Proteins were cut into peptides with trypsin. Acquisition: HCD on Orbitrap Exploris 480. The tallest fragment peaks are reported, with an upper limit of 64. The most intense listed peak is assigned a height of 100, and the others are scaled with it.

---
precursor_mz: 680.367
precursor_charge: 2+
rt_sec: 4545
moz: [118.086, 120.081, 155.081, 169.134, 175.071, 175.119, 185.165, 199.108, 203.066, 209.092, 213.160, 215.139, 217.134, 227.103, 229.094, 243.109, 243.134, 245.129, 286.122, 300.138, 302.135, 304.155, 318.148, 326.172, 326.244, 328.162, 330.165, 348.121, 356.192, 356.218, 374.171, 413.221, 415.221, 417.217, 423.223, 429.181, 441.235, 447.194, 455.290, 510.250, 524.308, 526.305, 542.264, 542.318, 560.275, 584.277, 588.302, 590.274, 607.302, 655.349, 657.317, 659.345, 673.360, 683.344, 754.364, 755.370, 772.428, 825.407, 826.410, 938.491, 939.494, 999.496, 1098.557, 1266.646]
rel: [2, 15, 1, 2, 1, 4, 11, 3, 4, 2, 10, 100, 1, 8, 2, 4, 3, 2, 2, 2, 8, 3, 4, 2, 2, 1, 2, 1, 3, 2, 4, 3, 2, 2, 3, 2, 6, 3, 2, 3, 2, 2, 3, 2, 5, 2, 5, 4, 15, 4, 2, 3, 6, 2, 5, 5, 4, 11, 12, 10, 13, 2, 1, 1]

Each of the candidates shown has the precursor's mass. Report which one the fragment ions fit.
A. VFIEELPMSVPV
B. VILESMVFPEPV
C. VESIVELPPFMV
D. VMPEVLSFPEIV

Answer: B

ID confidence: 99%
Annotation: 215.139 -> y2, 120.081 -> imm F, 185.165 -> a2, 213.160 -> b2, 227.103 -> internal PE, 673.360 -> b6, 441.235 -> y4, 588.302 -> y5, 655.349 -> b6-H2O, 374.171 -> internal FPE, 318.148 -> internal SMV, 772.428 -> b7, 199.108 -> internal PE-CO, 447.194 -> internal ESMV, 243.134 -> internal LE, 423.223 -> y4-H2O, 524.308 -> b5-H2O, 326.172 -> y3-H2O, 326.244 -> b3, 245.129 -> internal FP, 330.165 -> internal LES, 542.318 -> b5, 118.086 -> y1, 356.218 -> internal ILE, 455.290 -> b4, 209.092 -> internal PE-H2O, 300.138 -> internal SMV-H2O, 217.134 -> internal FP-CO, 348.121 -> internal ESM